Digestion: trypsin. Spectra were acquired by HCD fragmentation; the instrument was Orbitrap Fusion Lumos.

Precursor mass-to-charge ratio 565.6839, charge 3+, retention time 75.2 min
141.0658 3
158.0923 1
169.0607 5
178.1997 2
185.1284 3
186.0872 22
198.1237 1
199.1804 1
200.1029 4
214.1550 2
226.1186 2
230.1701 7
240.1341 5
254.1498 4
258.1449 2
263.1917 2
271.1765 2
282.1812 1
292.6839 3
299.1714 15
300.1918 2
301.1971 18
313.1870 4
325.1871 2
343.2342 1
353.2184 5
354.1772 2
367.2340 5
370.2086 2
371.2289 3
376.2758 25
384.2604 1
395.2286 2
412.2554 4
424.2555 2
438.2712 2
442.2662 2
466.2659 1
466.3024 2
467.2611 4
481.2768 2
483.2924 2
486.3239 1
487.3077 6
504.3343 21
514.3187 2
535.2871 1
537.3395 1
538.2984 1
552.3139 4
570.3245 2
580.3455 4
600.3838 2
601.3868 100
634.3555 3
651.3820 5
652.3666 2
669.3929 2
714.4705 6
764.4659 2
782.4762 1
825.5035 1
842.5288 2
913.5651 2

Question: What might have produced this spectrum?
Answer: ANLIASVLAQIPQK[+229.1629] (confidence 99%)

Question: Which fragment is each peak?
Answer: 601.3868 y3 | 376.2758 y1 | 186.0872 b2 | 504.3343 y2 | 301.1971 y3 2+ | 299.1714 b3 | 230.1701 tag ion | 714.4705 y4 | 487.3077 y2-NH3 | 240.1341 internal-ASV-H2O | 651.3820 b7-H2O | 169.0607 b2-NH3 | 467.2611 internal-QIPQ | 313.1870 internal-LAQ | 200.1029 internal-AQ | 412.2554 b4 | 552.3139 b6-H2O | 371.2289 internal-IASV | 292.6839 y3-NH3 2+ | 185.1284 internal-IA | 913.5651 y6 | 570.3245 b6 | 669.3929 b7 | 226.1186 internal-PQ | 483.2924 b5 | 300.1918 internal-SVL | 395.2286 b4-NH3 | 652.3666 b7-NH3 | 842.5288 y5 | 258.1449 internal-ASV | 764.4659 b8-H2O | 271.1765 a3 | 782.4762 b8 | 384.2604 a4 | 158.0923 a2 | 466.2659 b5-NH3 | 825.5035 y5-NH3 | 282.1812 internal-SVL-H2O | 198.1237 internal-PQ-CO | 486.3239 y2-H2O

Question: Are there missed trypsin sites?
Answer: The peptide contains none.

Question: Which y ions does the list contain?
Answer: y1, y2, y3, y4, y5 and y6.